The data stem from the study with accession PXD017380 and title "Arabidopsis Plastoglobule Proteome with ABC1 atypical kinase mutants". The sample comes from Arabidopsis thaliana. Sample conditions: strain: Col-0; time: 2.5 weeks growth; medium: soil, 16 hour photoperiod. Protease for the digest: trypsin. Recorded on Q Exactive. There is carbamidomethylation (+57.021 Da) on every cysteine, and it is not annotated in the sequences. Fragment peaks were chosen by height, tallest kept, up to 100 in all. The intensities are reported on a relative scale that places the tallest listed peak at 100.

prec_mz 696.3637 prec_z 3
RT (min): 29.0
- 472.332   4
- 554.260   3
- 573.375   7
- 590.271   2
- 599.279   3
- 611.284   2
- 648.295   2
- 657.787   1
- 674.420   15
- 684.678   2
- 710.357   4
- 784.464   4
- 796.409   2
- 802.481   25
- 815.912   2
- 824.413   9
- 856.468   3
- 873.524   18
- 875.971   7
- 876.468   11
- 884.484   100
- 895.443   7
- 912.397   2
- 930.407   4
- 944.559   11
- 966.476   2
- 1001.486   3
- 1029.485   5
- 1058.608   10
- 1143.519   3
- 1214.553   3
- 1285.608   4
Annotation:
472.332  y(4)+
573.375  y(5)+ +T
674.420  y(6)+ +T
802.481  y(7)+ +Q
873.524  y(8)+ +A
944.559  y(9)+ +A
1058.608  y(10)+ +N
884.484  y(17)++
590.271  b(5)+
930.407  b(8)+ +PEN
1029.485  b(9)+ +V
1143.519  b(10)+ +N
1214.553  b(11)+ +A
1285.608  b(12)+ +A
784.464  y(7)-H2O+
875.971  y(17)-NH3++
912.397  b(8)-H2O+
599.279  b(11)-NH3++
1001.486  a(9)+
554.260  internal-PENVN
876.468  y(17)-NH3++ isotope
Top candidate: TW[Dioxidation]GGRPENVNAAQTTLLAR
Conf.: 90%
Calculated monoisotopic mass: 2086.0556 Da
Precursor error: +6.6 ppm
Intensity explained: 87%
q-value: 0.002
Source protein: Fructose-bisphosphate aldolase 2, chloroplastic (FBA2, Q944G9)
Organism: Arabidopsis thaliana
Measured neutral mass: 2086.069 Da